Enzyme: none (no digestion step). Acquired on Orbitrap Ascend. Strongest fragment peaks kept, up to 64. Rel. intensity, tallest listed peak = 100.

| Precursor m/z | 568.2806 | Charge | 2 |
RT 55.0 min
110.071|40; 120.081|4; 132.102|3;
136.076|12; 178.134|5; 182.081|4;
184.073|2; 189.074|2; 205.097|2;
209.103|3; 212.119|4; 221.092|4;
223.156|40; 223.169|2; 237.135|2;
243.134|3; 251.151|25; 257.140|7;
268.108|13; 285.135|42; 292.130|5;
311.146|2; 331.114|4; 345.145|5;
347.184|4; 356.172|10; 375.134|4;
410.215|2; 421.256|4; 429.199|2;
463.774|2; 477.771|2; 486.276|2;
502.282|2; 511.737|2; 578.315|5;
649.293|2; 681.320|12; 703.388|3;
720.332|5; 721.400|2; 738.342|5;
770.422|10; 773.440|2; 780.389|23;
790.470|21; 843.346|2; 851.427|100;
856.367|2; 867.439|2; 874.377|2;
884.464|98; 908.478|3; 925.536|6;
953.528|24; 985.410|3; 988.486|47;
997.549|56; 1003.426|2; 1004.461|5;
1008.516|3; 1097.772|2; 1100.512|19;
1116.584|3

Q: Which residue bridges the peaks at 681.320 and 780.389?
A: The interval measures 99.069 and matches valine (V), residue mass 99.068.

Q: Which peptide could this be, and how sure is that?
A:
#1 FHAVYRDDL (prob. 99%)

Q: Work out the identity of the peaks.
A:
110.071: imm H
120.081: imm F
132.102: y1
136.076: imm Y
209.103: int(HA)
257.140: a2
285.135: b2
356.172: b3
681.320: y5
780.389: y6
851.427: y7
988.486: y8
1004.461: b8
Probable co-eluting peptide: HINGRVLYY, charge 2, m/z 567.81; its peaks: y1 182.081, b2 251.151, y2 345.145, b5 578.315, y6 770.422, b7 790.470, y7 884.464, b8 953.528, y8 997.549